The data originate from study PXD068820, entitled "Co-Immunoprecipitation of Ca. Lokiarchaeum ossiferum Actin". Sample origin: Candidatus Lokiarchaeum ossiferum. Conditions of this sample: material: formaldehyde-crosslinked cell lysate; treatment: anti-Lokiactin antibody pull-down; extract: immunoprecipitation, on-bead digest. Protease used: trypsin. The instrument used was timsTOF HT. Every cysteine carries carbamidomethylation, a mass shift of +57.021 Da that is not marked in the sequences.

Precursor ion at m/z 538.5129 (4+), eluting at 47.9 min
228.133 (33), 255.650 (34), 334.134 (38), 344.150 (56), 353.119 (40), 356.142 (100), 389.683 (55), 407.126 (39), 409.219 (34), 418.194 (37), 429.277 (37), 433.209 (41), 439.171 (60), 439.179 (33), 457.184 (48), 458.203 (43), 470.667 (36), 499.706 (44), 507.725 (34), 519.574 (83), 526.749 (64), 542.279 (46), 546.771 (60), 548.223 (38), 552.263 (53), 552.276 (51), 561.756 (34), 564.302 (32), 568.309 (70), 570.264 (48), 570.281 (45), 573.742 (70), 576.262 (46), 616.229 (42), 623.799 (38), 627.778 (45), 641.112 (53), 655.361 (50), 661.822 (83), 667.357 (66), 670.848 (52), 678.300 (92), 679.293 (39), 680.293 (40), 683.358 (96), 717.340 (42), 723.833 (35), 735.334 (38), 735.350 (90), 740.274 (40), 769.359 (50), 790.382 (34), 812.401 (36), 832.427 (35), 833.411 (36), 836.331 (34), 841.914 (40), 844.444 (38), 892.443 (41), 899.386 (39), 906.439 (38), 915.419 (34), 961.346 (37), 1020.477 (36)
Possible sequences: {"IPEETILTDSHHVWCWK": "99%"}
Chemical formula: C98H143N25O28S
Bond coverage: 11 of 16
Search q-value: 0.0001
Order not fixed by the main ion series: I1-E3, W14-K17
Marked peaks: y5++ at 389.683, y7++ at 526.749, a5 at 542.279, b5-H2O at 552.263, y8-NH3++ at 561.756, y8++ at 570.264, b5 at 570.281, y9++ at 627.778, a6 at 655.361, y10++ at 678.300, y4 at 679.293, b6 at 683.358, y13-NH3++ at 833.411, y13++ at 841.914, y14++ at 906.439, y6 at 915.419